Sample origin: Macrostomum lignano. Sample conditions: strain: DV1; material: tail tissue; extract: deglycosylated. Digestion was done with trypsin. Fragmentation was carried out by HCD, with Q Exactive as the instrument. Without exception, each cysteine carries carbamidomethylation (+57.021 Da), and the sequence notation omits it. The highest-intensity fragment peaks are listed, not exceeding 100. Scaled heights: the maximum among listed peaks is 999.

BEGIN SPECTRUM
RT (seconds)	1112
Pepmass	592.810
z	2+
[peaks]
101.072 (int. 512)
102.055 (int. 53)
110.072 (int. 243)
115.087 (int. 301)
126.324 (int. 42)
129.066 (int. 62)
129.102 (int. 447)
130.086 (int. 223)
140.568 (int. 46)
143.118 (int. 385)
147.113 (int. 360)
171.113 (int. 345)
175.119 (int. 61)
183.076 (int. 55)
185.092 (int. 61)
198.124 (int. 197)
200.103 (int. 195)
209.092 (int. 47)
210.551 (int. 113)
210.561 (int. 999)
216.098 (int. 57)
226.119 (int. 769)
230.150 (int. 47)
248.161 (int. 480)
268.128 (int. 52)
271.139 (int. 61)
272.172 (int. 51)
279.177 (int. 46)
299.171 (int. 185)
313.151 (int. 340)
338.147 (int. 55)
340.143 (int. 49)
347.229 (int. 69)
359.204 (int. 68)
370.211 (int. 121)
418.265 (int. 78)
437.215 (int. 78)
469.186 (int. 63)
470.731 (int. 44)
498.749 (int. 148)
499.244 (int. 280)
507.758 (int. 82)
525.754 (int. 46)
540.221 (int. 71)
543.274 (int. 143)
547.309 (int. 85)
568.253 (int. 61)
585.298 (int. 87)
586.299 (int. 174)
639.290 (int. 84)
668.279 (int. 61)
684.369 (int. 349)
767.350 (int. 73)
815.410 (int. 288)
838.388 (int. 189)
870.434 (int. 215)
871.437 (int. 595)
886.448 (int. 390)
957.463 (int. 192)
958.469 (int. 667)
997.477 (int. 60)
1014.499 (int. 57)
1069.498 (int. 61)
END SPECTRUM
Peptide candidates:
1. VAQAMHEAVTK (99%)
PTMs: none
Elemental formula: C50H85N15O16S
Share of listed intensity explained: 50%
Cleavages seen: 10 of 10
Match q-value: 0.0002
Measured neutral mass: 1183.605 Da
Fragment assignments: 101.072 is Imm-Q, 248.161 is y2, 129.102 is y1-H2O, 886.448 is y8, 143.118 is a2, 147.113 is y1, 684.369 is y6, 171.113 is b2, 815.410 is y7, 499.244 is y9-NH3++, 110.072 is Imm-H, 130.086 is y1-NH3, 838.388 is b8, 299.171 is b3, 498.749 is y9-H2O++, 543.274 is y10++, 370.211 is b4, 547.309 is y5, 507.758 is y9++, 437.215 is internal HEAV, 418.265 is y4, 767.350 is b7, 347.229 is y3, 469.186 is internal AMHE, 271.139 is internal AQA, 997.477 is y9-NH3, 1014.499 is y9, 338.147 is internal HEA, 102.055 is Imm-E, 340.143 is internal AMH, 230.150 is y2-H2O